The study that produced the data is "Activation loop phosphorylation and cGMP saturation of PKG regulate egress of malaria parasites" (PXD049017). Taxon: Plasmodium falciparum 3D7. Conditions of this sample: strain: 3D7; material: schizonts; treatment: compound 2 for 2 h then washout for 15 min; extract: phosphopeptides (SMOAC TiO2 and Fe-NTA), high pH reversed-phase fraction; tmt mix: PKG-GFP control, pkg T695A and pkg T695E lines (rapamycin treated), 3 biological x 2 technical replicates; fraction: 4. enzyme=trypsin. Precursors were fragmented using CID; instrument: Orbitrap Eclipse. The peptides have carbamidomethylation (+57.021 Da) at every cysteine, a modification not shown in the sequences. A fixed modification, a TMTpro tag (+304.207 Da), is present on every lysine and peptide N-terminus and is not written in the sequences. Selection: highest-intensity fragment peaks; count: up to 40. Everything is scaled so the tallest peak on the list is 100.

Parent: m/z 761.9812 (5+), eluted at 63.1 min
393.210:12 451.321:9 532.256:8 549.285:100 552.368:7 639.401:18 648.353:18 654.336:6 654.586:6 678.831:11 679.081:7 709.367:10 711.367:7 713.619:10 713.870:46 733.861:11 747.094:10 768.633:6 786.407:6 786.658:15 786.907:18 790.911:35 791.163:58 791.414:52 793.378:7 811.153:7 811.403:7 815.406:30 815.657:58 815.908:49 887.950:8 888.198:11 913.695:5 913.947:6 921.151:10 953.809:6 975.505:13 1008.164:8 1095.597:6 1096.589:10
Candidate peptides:
1. EDVHY[+79.9663]NDEEEKKSDLNNDSTK - likely
2. EDVHYNDEEEKKS[+79.9663]DLNNDSTK - unlikely
Species: Plasmodium falciparum | Precursor neutral mass: 3804.870 Da
Ions assigned (best match): b2 (549.285), y3 (639.401), b3 (648.353), b4^2 (393.210), y1 (451.321), y2 (552.368), y7 (1095.597)